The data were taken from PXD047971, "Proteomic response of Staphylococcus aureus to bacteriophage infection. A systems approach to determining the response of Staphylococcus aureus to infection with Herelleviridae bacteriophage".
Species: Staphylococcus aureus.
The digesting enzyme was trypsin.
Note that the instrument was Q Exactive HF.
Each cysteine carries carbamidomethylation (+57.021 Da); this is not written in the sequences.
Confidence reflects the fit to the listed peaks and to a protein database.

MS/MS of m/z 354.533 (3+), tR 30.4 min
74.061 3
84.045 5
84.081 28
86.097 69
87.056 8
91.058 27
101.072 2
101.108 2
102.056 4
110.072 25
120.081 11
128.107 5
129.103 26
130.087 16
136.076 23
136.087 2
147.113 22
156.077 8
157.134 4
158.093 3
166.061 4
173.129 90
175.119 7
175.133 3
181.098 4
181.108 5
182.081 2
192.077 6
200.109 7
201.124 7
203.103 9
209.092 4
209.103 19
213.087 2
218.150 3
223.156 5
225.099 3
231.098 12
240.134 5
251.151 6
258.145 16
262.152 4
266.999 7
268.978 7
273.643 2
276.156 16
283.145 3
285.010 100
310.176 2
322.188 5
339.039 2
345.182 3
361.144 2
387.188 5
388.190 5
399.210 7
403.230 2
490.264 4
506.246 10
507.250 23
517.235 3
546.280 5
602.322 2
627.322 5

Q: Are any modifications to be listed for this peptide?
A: Nope.

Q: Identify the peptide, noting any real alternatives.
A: IAHLHSANAK
How sure: very high

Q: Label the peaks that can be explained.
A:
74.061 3 y1^2
84.045 5 none
84.081 28 K-17 immonium
86.097 69 L/I immonium
87.056 8 N immonium
91.058 27 none
101.072 2 none
101.108 2 K immonium
102.056 4 none
110.072 25 H immonium
120.081 11 none
128.107 5 none
129.103 26 y1-18
130.087 16 y1-17
136.076 23 none
136.087 2 none
147.113 22 y1
156.077 8 none
157.134 4 a2
158.093 3 none
166.061 4 none
173.129 90 none
175.119 7 none
175.133 3 none
181.098 4 none
181.108 5 none
182.081 2 none
192.077 6 none
200.109 7 none
201.124 7 y2-17
203.103 9 none
209.092 4 none
209.103 19 none
213.087 2 none
218.150 3 y2
223.156 5 none
225.099 3 none
231.098 12 none
240.134 5 none
251.151 6 none
258.145 16 none
262.152 4 none
266.999 7 none
268.978 7 none
273.643 2 none
276.156 16 none
283.145 3 none
285.010 100 none
310.176 2 none
322.188 5 b3
339.039 2 none
345.182 3 none
361.144 2 none
387.188 5 none
388.190 5 none
399.210 7 none
403.230 2 y4
490.264 4 y5
506.246 10 none
507.250 23 none
517.235 3 none
546.280 5 none
602.322 2 none
627.322 5 y6

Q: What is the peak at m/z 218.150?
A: It is y2 at m/z 218.150: the last 2 residues (AK), charge 1+.

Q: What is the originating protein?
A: Thioredoxin family protein (LB359_05375, A0AAW4Y785), residues 83 to 92 (shared; other genes: 8).

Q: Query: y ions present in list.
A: y1, y2, y4, y5 and y6.

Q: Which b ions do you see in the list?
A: b3.